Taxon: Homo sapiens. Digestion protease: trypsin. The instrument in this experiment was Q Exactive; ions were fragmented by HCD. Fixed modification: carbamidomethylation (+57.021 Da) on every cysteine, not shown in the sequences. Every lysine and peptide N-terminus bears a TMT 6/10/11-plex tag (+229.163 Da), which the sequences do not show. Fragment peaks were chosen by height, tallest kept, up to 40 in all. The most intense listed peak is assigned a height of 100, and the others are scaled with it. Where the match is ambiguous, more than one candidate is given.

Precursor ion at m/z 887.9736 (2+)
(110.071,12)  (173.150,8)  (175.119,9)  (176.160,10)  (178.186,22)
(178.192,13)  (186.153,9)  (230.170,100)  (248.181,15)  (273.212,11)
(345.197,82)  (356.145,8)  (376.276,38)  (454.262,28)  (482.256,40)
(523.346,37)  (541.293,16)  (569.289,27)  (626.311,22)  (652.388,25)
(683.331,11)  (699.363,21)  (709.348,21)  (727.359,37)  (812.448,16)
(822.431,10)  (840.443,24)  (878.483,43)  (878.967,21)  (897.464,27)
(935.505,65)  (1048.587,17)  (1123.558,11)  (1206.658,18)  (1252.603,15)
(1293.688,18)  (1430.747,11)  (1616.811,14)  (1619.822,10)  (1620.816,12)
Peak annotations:
110.071,imm. H
230.170,intact tag
345.197,b1
356.145,PEE internal
376.276,y1
454.262,a2
482.256,b2
523.346,y2
541.293,a3
569.289,b3
626.311,b4
652.388,y3
699.363,a5
709.348,b5-H2O
727.359,b5
812.448,a6
822.431,b6-H2O
840.443,b6
878.483,y5
878.967,prec-H2O^2
897.464,b7
935.505,y6
1048.587,y7
1123.558,b9
1206.658,y9
1252.603,b10
1293.688,y10
1430.747,y11
Proposed peptides:
- DHSGTLGPEEFK 0.99
Chemical formula: C73[13C]8H125N17[15N]2O25
Calculated monoisotopic mass: 1773.9303 Da
Intensity explained: 85%
Measured neutral mass: 1773.933 Da
Stretches of unproven order: P8-E9